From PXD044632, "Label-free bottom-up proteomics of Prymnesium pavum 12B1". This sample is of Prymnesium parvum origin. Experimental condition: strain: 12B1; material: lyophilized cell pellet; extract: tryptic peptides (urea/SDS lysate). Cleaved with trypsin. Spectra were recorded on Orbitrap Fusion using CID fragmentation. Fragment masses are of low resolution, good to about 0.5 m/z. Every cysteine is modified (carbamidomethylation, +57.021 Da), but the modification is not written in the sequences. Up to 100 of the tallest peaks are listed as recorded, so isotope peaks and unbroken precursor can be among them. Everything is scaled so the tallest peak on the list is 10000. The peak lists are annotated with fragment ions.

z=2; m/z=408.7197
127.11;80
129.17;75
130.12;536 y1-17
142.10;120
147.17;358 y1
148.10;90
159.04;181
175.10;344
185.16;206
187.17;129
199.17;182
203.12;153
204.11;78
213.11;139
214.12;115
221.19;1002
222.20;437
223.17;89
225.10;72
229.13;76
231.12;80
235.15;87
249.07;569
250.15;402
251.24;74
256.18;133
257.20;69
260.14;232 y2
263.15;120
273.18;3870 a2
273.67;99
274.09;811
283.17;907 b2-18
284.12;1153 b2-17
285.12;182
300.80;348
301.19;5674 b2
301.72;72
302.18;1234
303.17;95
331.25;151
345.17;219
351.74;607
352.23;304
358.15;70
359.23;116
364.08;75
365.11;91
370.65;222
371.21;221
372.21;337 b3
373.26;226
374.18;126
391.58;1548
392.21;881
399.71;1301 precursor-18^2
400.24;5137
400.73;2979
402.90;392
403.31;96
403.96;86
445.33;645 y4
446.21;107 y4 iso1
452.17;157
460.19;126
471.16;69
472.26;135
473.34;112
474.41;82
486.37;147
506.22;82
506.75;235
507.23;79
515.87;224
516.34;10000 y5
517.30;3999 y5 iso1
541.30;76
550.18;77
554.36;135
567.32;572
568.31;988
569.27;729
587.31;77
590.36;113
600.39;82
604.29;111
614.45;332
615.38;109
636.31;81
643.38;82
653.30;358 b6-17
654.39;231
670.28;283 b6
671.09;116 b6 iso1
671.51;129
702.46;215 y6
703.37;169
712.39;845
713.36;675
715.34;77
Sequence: NWANAIK (0.99)
Modified residues: none | Formula: C37H57N11O10 | Mass error: -5.1 ppm | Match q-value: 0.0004 | From protein: Uncharacterized protein (AB1Y20_011558, A0AB34IJH0) | Taxon: Prymnesium parvum | Precursor neutral mass: 815.425 Da | Order not shown by the fragments: N4-A5